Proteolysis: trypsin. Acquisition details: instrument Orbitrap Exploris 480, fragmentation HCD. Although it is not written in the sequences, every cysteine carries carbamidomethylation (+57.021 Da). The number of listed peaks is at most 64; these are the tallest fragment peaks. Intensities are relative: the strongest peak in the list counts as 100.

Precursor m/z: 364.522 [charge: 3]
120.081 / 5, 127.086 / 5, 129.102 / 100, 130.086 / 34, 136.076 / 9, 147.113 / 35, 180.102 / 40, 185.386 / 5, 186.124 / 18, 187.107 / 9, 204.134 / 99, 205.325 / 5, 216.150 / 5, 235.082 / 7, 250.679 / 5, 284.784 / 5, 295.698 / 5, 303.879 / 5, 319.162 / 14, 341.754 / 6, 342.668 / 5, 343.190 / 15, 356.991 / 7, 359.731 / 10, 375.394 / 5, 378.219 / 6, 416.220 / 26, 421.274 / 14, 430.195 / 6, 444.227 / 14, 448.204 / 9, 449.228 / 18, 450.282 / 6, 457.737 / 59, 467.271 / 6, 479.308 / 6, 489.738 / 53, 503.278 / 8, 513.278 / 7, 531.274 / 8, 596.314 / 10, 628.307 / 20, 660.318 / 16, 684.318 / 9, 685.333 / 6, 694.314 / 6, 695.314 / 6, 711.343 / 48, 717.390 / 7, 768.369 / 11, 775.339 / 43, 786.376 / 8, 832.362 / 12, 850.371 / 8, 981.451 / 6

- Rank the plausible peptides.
  * IM(ox)NRIEDGK: high

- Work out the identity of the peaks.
  129.10 y1-18, 130.09 y1-17, 147.11 y1, 186.12 y2-18, 187.11 y2-17, 204.13 y2, 319.16 y3, 343.19 precursor-64^3+, 416.22 y7^2+, 430.20 y4-18, 448.20 y4, 457.74 y8-64^2+, 467.27 b4-64, 489.74 y8^2+, 503.28 a4, 513.28 NRIE internal, 531.27 b4, 717.39 y6

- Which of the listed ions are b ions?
  b4.

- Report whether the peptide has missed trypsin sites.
  The enzyme failed to cut after R4, giving a count of 1.

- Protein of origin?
  ATP-dependent helicase brm (LOC113492515, A0A7E5VBY5), residues 1566 to 1574.